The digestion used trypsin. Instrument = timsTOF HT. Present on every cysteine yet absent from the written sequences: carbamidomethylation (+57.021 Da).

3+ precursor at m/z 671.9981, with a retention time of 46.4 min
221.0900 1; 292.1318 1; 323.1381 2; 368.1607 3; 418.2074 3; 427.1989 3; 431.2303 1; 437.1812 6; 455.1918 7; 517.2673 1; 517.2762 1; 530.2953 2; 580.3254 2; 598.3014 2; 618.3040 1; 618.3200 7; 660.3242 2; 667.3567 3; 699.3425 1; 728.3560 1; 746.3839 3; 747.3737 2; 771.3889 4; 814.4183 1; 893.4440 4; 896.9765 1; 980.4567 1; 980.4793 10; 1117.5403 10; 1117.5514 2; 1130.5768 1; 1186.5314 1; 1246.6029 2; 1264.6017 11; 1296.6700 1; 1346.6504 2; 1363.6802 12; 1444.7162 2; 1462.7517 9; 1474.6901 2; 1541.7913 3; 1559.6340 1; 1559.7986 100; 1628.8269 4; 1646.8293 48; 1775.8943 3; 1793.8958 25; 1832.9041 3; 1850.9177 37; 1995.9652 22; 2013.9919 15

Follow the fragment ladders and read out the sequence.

The precursor is at m/z 671.9981, its charge is 3+, and its neutral mass is 2012.972 Da.

y fragments, read from the C-terminus, starting with one water and one proton (19.018):
y 418.2074: +399.1896 = residues left unassigned
y 517.2762: +99.0688 = V
y 618.3200: +101.0438 = T
y 746.3839: +128.0639 = Q
y 893.4440: +147.0601 = F
y 980.4793: +87.0353 = S
y 1117.5403: +137.0610 = H
y 1264.6017: +147.0614 = F
y 1363.6802: +99.0785 = V
y 1462.7517: +99.0715 = V
y 1559.7986: +97.0469 = P
y 1646.8293: +87.0307 = S
y 1793.8958: +147.0665 = F
y 1850.9177: +57.0219 = G
Last y ion to whole peptide (MH+): 163.06 = Y

Starting from a proton (1.007), the b series reads from the N-terminus:
b2 221.0900: +220.0827 = a mass that would fit G + Y
b3 368.1607: +147.0707 = F
b4 455.1918: +87.0311 = S

That gives YGFSPVVFHSFQTV(399.1896 Da); these steps do not settle the rest.

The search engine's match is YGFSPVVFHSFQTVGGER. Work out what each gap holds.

399.1896 = GGER (calculated 399.187)
Peptide mass: 2012.974 Da (calculated).

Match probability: 0.99
What each peak is: 221.0900 (b2); 292.1318 (int GFS); 368.1607 (b3); 418.2074 (y4); 427.1989 (a4); 431.2303 (int FSPV); 437.1812 (b4-18); 455.1918 (b4); 517.2762 (y5); 580.3254 (int PVVFH); 618.3200 (y6); 667.3567 (int PVVFHS); 746.3839 (y7); 771.3889 (y14-18^2); 893.4440 (y8); 980.4793 (y9); 1117.5403 (y10); 1246.6029 (y11-18); 1264.6017 (y11); 1346.6504 (y12-17); 1363.6802 (y12); 1444.7162 (y13-18); 1462.7517 (y13); 1541.7913 (y14-18); 1559.7986 (y14); 1628.8269 (y15-18); 1646.8293 (y15); 1775.8943 (y16-18); 1793.8958 (y16); 1832.9041 (y17-18); 1850.9177 (y17); 2013.9919 (parent)